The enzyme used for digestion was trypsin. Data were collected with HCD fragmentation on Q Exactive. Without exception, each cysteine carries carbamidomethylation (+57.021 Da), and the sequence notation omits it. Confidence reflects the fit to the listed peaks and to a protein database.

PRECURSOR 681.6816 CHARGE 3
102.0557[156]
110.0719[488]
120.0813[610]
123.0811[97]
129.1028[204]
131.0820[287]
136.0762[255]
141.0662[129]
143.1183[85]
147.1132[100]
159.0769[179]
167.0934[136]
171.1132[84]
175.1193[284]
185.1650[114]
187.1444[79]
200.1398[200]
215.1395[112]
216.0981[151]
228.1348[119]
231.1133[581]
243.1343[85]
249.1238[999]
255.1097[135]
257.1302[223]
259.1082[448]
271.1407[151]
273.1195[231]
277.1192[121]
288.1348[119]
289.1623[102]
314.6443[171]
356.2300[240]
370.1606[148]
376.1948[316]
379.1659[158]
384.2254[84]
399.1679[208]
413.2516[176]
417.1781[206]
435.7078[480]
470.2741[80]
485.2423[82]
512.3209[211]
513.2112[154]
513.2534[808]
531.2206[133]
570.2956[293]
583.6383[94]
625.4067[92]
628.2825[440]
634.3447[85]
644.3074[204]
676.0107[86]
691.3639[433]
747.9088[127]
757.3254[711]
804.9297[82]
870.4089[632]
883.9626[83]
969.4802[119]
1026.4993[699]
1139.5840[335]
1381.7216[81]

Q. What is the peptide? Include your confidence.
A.
* EFGTNIK(+114.04)LGVIEDHSNR - secure, 99%

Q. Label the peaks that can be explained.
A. 102.0557 = a1, 110.0719 = imm(H), 120.0813 = imm(F), 131.0820 = int GT-CO, 141.0662 = int GT-H2O, 143.1183 = int LG-CO, 159.0769 = int GT, 171.1132 = int LG, 175.1193 = y1, 200.1398 = int NI-CO, 215.1395 = int IE-CO, 216.0981 = int TN, 228.1348 = int NI, 243.1343 = int IE, 249.1238 = a2, 255.1097 = int GTN-H2O, 257.1302 = y4++, 259.1082 = b2-H2O, 273.1195 = int GTN, 277.1192 = b2, 289.1623 = y2, 314.6443 = y5++, 356.2300 = int IK(+114.04), 370.1606 = y6-H2O++, 376.1948 = y3, 379.1659 = y6++, 413.2516 = int K(+114.04)LG, 417.1781 = b4-H2O, 435.7078 = y7++, 470.2741 = int NIK(+114.04), 485.2423 = y8++, 512.3209 = int K(+114.04)LGV, 513.2534 = y4, 531.2206 = b5-H2O, 570.2956 = y10++, 628.2825 = y5, 644.3074 = b6-H2O, 676.0107 = p-NH3+++, 691.3639 = y11++, 747.9088 = y12++, 757.3254 = y6, 804.9297 = y13++, 870.4089 = y7, 883.9626 = y15++, 969.4802 = y8, 1026.4993 = y9, 1139.5840 = y10, 1381.7216 = y11

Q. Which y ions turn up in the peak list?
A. y1, y2, y3, y4, y5, y6, y7, y8, y9, y10, y11, y12, y13 and y15.

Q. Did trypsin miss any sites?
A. No missed sites.